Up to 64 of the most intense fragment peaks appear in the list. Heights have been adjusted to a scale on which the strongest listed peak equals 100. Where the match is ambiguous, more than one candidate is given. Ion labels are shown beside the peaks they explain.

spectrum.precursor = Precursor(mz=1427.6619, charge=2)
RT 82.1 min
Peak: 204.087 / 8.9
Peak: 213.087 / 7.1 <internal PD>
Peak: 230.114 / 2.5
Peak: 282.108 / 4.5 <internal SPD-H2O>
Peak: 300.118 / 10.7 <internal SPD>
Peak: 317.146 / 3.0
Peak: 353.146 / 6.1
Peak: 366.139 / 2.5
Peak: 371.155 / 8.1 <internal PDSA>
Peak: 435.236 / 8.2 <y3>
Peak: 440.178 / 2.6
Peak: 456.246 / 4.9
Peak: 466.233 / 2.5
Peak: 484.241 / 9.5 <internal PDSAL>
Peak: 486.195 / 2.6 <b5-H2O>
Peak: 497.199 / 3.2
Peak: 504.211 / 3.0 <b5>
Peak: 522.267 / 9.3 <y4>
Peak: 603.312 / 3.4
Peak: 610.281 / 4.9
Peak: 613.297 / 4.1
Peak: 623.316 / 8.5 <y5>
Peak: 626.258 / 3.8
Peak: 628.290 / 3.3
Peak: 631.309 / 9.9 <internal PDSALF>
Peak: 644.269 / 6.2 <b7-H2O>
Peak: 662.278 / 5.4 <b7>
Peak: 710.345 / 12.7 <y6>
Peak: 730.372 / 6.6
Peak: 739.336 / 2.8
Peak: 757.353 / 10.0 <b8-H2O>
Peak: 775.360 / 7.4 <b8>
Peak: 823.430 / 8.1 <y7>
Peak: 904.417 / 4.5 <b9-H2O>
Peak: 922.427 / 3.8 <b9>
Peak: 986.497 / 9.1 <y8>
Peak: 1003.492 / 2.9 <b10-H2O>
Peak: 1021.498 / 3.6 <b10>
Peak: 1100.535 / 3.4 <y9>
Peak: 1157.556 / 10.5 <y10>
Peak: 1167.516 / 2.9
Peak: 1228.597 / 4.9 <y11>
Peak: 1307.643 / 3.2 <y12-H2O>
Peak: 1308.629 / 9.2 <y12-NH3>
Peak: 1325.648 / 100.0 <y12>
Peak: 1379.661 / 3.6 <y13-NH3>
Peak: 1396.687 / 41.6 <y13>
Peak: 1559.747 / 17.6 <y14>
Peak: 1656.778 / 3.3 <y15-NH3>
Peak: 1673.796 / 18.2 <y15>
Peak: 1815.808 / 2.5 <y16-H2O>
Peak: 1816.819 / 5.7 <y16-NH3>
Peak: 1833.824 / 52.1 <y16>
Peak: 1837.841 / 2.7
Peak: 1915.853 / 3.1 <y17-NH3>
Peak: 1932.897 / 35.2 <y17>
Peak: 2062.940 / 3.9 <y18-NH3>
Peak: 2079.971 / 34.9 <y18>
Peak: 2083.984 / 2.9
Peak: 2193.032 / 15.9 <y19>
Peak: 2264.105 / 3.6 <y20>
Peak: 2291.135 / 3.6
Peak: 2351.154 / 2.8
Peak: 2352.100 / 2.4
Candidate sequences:
- FGSPDSALFVC(cam)NYAPAGNYLSTSPYR	0.99
Modifications: carbamidomethylation on C11
Monoisotopic mass: 2853.3068 Da
Error: +0.8 ppm
Matched intensity: 86%
Cleavages seen: 19 of 25
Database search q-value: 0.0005
Precursor neutral mass: 2853.309 Da
Peptide ends: one end was not made by the enzyme

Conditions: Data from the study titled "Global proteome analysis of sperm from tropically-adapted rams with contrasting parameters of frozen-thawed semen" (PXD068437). The specimen is from Ovis aries. The sample: strain: hair sheep. The proteins had been digested by trypsin. Which instrument? Q Exactive Plus.